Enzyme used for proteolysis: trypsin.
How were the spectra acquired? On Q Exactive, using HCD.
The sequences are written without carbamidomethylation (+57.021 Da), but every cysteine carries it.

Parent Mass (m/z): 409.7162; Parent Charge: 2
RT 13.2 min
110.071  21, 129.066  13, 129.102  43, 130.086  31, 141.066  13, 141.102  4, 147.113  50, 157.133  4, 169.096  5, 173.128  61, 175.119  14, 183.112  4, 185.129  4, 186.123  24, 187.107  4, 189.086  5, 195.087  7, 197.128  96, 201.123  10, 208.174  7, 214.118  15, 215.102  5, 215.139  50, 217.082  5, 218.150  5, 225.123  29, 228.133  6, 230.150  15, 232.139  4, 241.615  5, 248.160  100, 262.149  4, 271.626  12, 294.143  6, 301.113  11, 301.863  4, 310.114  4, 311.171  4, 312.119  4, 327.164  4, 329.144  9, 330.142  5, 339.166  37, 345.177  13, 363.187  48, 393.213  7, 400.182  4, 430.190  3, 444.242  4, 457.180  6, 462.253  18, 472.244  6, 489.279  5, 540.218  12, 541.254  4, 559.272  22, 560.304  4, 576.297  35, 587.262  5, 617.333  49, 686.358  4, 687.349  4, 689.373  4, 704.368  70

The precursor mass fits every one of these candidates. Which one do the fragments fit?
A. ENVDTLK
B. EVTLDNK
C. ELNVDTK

The answer is ELNVDTK, option C.

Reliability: very strong, 99%
Interpreted peaks: 129.102 is y1-H2O; 130.086 is y1-NH3; 147.113 is y1; 186.123 is int NV-CO; 187.107 is int VD-CO; 189.086 is int DT-CO; 214.118 is int NV; 215.102 is int VD; 215.139 is a2; 217.082 is int DT; 225.123 is b2-H2O; 228.133 is int LN; 230.150 is y2-H2O; 248.160 is y2; 329.144 is int NVD; 339.166 is b3-H2O; 345.177 is y3-H2O; 363.187 is y3; 430.190 is int NVDT; 444.242 is y4-H2O; 462.253 is y4; 559.272 is y5-NH3; 576.297 is y5